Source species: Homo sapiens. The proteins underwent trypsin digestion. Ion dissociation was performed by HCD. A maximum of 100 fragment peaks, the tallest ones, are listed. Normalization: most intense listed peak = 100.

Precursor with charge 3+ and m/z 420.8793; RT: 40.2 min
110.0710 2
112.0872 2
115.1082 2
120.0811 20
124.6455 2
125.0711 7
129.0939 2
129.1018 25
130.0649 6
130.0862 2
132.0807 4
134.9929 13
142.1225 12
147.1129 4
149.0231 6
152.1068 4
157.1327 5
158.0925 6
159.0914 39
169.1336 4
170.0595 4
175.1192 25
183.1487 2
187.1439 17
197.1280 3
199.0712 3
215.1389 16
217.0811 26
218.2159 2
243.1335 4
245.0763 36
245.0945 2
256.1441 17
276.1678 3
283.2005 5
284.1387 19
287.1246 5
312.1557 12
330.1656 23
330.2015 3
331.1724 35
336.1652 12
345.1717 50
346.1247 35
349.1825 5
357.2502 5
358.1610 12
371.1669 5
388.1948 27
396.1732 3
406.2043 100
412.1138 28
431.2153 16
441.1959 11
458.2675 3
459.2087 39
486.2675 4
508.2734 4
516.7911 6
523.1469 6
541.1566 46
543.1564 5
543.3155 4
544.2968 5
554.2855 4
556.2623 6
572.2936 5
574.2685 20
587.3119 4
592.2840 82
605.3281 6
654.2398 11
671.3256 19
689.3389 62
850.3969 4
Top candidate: LTDEIPWGSSR (0.99)
Formula: C55H85N15O19
Calculated monoisotopic mass: 1259.6146 Da
Explained intensity: 73%
Source protein: Signal-transducing adaptor protein 2 (STAP2, Q9UGK3)
Taxon: Homo sapiens
Observed mass: 1259.616 Da
Annotation: Imm-R-NH3 (112.0872), y1-NH3 (158.0925), Imm-W (159.0914), y1 (175.1192), a2 (187.1439), b2-H2O (197.1280), TD-H2O internal (199.0712), b2 (215.1389), TD internal (217.0811), EI internal (243.1335), DE internal (245.0763), PW-CO internal (256.1441), PW internal (284.1387), b3-H2O (312.1557), b3 (330.1656), y3-H2O (331.1724), y6-H2O 2+ (336.1652), y6 2+ (345.1717), TDE internal (346.1247), y3 (349.1825), DEI internal (358.1610), y4-H2O (388.1948), y4 (406.2043), a4 (431.2153), b4-H2O (441.1959), b4 (459.2087), a5 (544.2968), b5-H2O (554.2855), b5 (572.2936), y10 2+ (574.2685), y5 (592.2840), y6-H2O (671.3256), y6 (689.3389)